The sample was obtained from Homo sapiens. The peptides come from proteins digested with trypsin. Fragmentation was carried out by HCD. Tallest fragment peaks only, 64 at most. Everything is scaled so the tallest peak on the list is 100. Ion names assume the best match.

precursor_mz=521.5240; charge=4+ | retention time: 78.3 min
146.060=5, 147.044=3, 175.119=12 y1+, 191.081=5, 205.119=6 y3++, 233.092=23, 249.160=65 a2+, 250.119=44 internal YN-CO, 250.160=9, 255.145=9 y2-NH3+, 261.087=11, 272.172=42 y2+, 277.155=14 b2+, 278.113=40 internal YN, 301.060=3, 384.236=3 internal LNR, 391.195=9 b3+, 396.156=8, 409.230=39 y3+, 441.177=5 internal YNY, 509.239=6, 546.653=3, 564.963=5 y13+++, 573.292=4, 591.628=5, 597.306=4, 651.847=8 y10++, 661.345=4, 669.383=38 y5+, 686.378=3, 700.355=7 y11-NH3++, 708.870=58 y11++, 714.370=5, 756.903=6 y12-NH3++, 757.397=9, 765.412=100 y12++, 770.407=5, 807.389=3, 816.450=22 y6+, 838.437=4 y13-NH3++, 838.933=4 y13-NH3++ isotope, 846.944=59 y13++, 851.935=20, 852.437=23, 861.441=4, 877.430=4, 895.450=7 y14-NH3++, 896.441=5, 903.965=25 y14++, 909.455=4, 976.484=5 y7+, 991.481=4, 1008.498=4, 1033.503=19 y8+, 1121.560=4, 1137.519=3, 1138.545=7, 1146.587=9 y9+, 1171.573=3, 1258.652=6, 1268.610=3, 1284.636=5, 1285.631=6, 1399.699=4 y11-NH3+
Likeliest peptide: IYNYLNRIGC[+57.0215]FFLHPR, almost certain, 99%
Mods: carbamidomethylation on C10; Calculated mass: 2082.0622 Da; Matched intensity: 75%; Backbone bonds with an ion: 13 of 15; Taxon: Homo sapiens; Order not fixed by the main ion series: I1-Y2, F12-L13